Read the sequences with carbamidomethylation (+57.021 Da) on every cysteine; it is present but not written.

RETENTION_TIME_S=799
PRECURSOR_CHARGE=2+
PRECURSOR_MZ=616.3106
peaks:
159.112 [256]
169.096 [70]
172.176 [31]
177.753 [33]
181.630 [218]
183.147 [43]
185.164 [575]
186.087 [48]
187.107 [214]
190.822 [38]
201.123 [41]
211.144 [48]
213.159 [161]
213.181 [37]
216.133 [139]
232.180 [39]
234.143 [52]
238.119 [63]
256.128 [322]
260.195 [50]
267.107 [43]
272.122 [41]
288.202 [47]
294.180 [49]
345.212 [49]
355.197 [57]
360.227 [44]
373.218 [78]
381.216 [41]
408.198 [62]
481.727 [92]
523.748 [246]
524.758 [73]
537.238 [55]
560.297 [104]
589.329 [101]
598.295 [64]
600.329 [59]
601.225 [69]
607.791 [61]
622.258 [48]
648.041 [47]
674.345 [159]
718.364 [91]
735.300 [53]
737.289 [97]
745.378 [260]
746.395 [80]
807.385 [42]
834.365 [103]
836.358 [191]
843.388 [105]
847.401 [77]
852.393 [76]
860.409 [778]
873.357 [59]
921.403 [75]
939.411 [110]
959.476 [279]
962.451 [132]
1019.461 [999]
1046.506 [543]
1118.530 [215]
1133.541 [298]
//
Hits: {"IVGDEETQNVK": "99%"}
Calculated monoisotopic mass: 1230.6092 Da | Precursor error: -2.1 ppm | Share of listed intensity explained: 29% | Bonds covered: 7 of 10 | Protein: Weak acid resistance protein 1 (WAR1, Q03631) | Organism: Saccharomyces cerevisiae | Observed mass: 1230.607 Da | Order taken from the database: T7-Q8, N9-K11
Interpreted peaks: 360.227 = y3 +NVK, 589.329 = y5 +TQ, 718.364 = y6 +E, 847.401 = y7 +E, 962.451 = y8 +D, 481.727 = y8(2+), 1019.461 = y9 +G, 1118.530 = y10 +V, 213.159 = b2 +IV, 185.164 = a2, 607.791 = prec-NH3(2+), 272.122 = int(VGD)

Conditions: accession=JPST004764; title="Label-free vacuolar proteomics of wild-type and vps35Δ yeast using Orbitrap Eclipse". Sample source (organism): Saccharomyces cerevisiae. Conditions of this sample: strain: BY4741; material: isolated vacuoles; genotype: vps35 deletion; time: stationary phase. Enzymatic digestion was performed using trypsin. How were the spectra acquired? On Orbitrap Eclipse, using HCD.